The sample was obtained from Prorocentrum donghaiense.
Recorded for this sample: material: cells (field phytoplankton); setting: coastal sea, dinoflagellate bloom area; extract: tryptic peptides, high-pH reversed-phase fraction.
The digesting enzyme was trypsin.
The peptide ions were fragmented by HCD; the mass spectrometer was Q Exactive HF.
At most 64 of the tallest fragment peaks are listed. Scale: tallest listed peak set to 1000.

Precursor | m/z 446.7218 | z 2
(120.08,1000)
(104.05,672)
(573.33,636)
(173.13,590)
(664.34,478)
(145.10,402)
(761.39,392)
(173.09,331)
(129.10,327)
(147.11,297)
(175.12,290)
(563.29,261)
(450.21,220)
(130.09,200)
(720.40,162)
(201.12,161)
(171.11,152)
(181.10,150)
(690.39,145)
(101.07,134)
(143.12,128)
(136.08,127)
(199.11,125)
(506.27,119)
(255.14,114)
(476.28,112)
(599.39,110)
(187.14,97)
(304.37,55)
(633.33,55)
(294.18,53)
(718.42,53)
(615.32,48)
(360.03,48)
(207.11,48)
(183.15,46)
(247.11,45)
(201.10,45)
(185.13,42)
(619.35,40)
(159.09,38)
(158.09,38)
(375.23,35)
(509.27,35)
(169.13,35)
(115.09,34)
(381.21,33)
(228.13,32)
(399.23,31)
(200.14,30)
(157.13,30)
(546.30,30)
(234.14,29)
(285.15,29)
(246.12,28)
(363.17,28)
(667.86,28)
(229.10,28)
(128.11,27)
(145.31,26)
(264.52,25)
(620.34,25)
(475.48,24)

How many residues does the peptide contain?
Length: 8 residues.

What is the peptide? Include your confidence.
MPTLSGMR
Posterior probability: 99%

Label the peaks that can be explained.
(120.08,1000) ?
(104.05,672) immonium M
(573.33,636) ?
(173.13,590) ?
(664.34,478) y6
(145.10,402) ?
(761.39,392) y7
(173.09,331) ?
(129.10,327) ?
(147.11,297) ?
(175.12,290) y1
(563.29,261) y5
(450.21,220) y4
(130.09,200) ?
(720.40,162) ?
(201.12,161) ?
(171.11,152) ?
(181.10,150) ?
(690.39,145) ?
(101.07,134) ?
(143.12,128) ?
(136.08,127) ?
(199.11,125) ?
(506.27,119) ?
(255.14,114) ?
(476.28,112) ?
(599.39,110) ?
(187.14,97) ?
(304.37,55) ?
(633.33,55) ?
(294.18,53) ?
(718.42,53) ?
(615.32,48) ?
(360.03,48) ?
(207.11,48) ?
(183.15,46) ?
(247.11,45) ?
(201.10,45) a2
(185.13,42) ?
(619.35,40) ?
(159.09,38) ?
(158.09,38) y1-NH3
(375.23,35) ?
(509.27,35) ?
(169.13,35) ?
(115.09,34) ?
(381.21,33) ?
(228.13,32) ?
(399.23,31) ?
(200.14,30) ?
(157.13,30) ?
(546.30,30) ?
(234.14,29) ?
(285.15,29) ?
(246.12,28) ?
(363.17,28) y3
(667.86,28) ?
(229.10,28) b2
(128.11,27) ?
(145.31,26) ?
(264.52,25) ?
(620.34,25) ?
(475.48,24) ?

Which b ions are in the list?
b2.

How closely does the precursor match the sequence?
Since the calculated m/z is 446.7226, the error works out to -1.8 ppm.

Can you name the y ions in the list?
y1, y3, y4, y5, y6 and y7.

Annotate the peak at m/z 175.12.
At m/z 175.12: y1, corresponding to the last residue (R), charge 1+.